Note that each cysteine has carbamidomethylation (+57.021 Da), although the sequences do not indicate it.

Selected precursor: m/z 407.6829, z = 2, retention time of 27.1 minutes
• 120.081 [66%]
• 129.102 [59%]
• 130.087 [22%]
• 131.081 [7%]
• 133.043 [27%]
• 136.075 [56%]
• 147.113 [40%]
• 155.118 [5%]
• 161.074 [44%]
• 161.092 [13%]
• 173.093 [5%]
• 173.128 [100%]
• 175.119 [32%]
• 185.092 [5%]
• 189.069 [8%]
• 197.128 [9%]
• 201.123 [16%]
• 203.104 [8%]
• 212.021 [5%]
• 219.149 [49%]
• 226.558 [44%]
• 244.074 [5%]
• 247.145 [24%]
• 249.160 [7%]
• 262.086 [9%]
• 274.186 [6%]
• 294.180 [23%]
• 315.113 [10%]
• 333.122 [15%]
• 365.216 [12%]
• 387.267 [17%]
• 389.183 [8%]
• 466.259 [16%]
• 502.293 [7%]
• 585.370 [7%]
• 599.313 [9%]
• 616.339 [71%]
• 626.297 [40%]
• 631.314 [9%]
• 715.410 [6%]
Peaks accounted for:
m/z 147.11: y1 +K
m/z 294.18: y2 +F
m/z 365.22: y3 +A
m/z 626.30: y5 +CT
m/z 189.07: b2 +GM
m/z 129.10: y1-H2O
m/z 130.09: y1-NH3
m/z 161.07: a2
m/z 315.11: internal-CTA-H2O
m/z 333.12: internal-CTA
m/z 120.08: imm(F)
m/z 133.04: imm(C(cam))
Plausible peptides:
1. GMCTAFK | 0.99
Elemental formula: C34H55N9O10S2
Protein match: 4Fe-4S dicluster domain-containing protein (CBS1_01715, A0ABX5QUE9)
Observed mass: 813.351 Da
Peptide ends: one end was not made by the enzyme

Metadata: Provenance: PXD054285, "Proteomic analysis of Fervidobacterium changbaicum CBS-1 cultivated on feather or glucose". Source organism: Fervidobacterium changbaicum. The sample: strain: CBS-1; genome: CP026721. Digestion protease: trypsin. For these measurements the instrument was Orbitrap Exploris 480.